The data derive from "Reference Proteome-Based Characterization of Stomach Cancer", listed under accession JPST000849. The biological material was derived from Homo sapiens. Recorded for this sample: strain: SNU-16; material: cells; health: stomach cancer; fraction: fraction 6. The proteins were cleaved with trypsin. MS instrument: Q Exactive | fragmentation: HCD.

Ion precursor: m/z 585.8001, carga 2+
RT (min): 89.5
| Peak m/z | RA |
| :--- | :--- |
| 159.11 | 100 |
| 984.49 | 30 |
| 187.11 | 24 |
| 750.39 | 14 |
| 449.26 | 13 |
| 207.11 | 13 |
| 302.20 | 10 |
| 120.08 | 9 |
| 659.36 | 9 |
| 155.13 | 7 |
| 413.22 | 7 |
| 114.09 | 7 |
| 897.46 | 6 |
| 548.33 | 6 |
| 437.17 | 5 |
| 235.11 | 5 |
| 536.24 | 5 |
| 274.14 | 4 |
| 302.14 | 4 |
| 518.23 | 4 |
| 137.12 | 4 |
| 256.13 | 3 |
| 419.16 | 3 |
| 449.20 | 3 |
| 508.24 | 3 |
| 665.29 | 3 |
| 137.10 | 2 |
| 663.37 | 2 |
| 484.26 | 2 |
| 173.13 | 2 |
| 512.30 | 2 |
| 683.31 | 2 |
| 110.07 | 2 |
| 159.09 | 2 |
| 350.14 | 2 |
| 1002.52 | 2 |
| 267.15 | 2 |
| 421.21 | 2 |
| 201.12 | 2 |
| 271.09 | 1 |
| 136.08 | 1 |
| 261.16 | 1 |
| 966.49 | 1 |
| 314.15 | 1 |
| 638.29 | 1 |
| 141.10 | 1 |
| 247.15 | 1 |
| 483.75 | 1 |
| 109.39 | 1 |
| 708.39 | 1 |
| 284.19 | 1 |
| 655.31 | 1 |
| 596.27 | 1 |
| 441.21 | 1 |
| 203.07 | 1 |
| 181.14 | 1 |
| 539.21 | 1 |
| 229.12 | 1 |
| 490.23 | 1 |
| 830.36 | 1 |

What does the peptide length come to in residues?
Peptide length = 10 residues.

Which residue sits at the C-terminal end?
Residue: lysine (K).

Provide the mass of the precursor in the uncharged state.
Using (m/z − 1.00728) × 2, the mass is 1169.586 Da.

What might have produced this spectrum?
#1 SVSFSDVFFK[+8.0142] (0.99)

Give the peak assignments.
y1 +K[+8.0142] at 155.13, y2 +F at 302.20, y3 +F at 449.26, y4 +V at 548.33, y5 +D at 663.37, y6 +S at 750.39, y7 +F at 897.46, y8 +S at 984.49, b2 +SV at 187.11, b3 +S at 274.14, b4 +F at 421.21, b5 +S at 508.24, y1-H2O at 137.12, y2-H2O at 284.19, y8-H2O at 966.49, y8-H2O++ at 483.75, b3-H2O at 256.13, b5-H2O at 490.23, a2 at 159.11, SD internal at 203.07, SF-CO internal at 207.11, SF internal at 235.11, VF internal at 247.15, SDV internal at 302.14, FSD internal at 350.14, SFSD internal at 437.17, FSDV internal at 449.20, Imm-F at 120.08

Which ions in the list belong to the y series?
y1, y2, y3, y4, y5, y6, y7 and y8.